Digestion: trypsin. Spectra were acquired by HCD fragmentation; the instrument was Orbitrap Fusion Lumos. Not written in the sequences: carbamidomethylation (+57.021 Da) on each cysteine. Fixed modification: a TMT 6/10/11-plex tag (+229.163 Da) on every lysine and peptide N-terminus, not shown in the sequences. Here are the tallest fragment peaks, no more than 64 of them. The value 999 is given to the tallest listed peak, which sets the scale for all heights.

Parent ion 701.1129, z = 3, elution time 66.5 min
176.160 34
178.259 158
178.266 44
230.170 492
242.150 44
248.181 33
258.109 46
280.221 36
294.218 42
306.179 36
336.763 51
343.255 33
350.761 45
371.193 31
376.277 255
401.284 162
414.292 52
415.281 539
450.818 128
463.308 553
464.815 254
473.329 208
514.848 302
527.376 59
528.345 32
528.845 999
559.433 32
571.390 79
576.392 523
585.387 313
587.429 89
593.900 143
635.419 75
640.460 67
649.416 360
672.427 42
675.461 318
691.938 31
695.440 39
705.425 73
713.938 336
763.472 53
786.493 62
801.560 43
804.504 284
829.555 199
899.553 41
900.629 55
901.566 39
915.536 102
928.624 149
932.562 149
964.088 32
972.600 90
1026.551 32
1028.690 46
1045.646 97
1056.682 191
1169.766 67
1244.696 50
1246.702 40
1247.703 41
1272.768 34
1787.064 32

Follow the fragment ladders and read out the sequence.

Precursor record: m/z 701.1129 | charge 3+ | neutral mass 2100.317 Da.

y ions, from the C-terminus, starting at water plus a proton (19.018):
y1 376.277: +357.259 = K(+229.16)
y2 463.308: +87.031 = S
y3 576.392: +113.084 = L/I
y4 675.461: +99.069 = V
y5 804.504: +129.043 = E
y6 932.562: +128.058 = Q
y7 1045.646: +113.084 = L/I
y9 1272.768: +227.122 = a gap that fits A + R, or L/I + N, or Q + V (order open)
What is left from the last y ion to MH+: 828.56 = an unassigned stretch

b series, read from the N-terminus, beginning at a proton (1.007):
b1 587.429: +586.422 = K(+229.16) with the terminal +229.16
b3 829.555: +242.126 = a gap that fits E + L/I (order open)
b4 928.624: +99.069 = V
b5 1056.682: +128.058 = Q
b6 1169.766: +113.084 = L/I

Combined: K[242.126]VQLQEVLSK. These steps give only the mass of each gap. L = Leu or Ile.

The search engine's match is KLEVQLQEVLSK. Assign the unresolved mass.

242.126: LE, 242.127 by calculation
Whole peptide: calculated 2100.313 Da, measured 2100.317.

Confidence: almost certain, 99%
Marked peaks:
whole tag 230.170
int QL 242.150
int QE 258.109
b1++ 294.218
b2++ 350.761
int LQE 371.193
y1+ 376.277
b3++ 415.281
y2+ 463.308
b4++ 464.815
b5++ 528.845
a1+ 559.433
y3+ 576.392
b6++ 585.387
b1+ 587.429
b7++ 649.416
y4+ 675.461
precursor-NH3+++ 695.440
b8-NH3++ 705.425
b8++ 713.938
b9++ 763.472
y5-H2O+ 786.493
a3+ 801.560
y5+ 804.504
b3+ 829.555
a4+ 900.629
y6-NH3+ 915.536
b4+ 928.624
y6+ 932.562
a5+ 1028.690
y7+ 1045.646
b5+ 1056.682
b6+ 1169.766
y9+ 1272.768